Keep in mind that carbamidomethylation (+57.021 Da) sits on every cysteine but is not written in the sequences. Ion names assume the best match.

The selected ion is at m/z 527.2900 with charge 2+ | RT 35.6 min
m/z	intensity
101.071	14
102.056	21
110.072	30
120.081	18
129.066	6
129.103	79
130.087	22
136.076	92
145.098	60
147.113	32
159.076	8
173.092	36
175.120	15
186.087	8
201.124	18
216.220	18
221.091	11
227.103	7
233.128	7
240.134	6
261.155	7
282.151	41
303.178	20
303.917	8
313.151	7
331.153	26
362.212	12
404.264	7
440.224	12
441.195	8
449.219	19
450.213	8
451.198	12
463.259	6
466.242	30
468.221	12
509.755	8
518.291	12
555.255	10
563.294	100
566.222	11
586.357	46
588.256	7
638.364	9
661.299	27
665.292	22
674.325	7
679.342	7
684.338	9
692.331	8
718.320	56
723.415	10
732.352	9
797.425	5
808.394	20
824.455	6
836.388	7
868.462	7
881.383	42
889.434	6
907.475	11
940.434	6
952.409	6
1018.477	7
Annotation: 147.113 = y(1) +K, 586.357 = y(6), 723.415 = y(7) +H, 362.212 = y(7)++, 824.455 = y(8) +T, 463.259 = y(9)++ +T, 129.066 = b(2) +GA, 468.221 = b(5) +TTH, 808.394 = b(9), 907.475 = b(10) +V, 129.103 = y(1)-H2O, 130.087 = y(1)-NH3, 313.151 = b(4)-H2O, 450.213 = b(5)-H2O, 101.071 = a(2), 440.224 = a(5), 110.072 = imm. H
Suggested sequence: GATTHPTAAVK (high, 99%)
Modifications: none
Theoretical neutral mass: 1052.5615 Da
Protein: Hexokinase-2 (Hk2, O08528)

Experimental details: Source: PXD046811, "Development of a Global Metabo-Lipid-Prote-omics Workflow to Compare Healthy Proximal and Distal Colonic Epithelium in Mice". Organism(s): Mus musculus. Sample details: genotype: wild type; health: healthy. Digestion enzyme: trypsin. Note that the data were acquired on Q Exactive HF-X with HCD fragmentation.